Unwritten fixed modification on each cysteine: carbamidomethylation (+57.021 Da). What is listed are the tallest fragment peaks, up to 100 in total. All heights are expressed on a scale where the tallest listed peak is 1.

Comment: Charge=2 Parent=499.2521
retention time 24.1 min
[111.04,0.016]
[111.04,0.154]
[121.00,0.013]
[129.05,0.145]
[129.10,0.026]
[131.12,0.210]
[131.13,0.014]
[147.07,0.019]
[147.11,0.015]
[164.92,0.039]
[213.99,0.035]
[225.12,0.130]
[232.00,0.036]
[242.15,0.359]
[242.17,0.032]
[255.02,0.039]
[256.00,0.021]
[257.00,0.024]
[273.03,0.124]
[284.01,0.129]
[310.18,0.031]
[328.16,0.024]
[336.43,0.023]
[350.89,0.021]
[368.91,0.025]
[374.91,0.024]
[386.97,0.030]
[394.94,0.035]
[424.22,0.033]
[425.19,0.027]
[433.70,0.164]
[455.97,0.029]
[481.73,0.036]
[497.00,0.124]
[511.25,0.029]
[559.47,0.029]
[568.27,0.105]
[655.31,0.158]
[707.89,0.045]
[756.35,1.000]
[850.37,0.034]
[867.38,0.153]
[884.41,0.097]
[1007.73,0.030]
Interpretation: IQTSGSNYK (high)
Mods: none
Elemental formula: C42H68N12O16
Monoisotopic mass: 996.4876 Da
Mass error: +2.0 ppm
Explained intensity: 60%
Neutral mass: 996.490 Da
Order not shown by the fragments: none
Fragment matches: 147.11 y1, 310.18 y2, 424.22 y3, 511.25 y4, 568.27 y5, 655.31 y6, 328.16 y6++, 756.35 y7, 884.41 y8, 242.15 b2, 129.10 y1-H2O, 867.38 y8-NH3, 433.70 y8-H2O++, 225.12 b2-NH3

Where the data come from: The sample material stems from Homo sapiens. Enzymatic digestion was performed using trypsin. Fragmentation mode: HCD.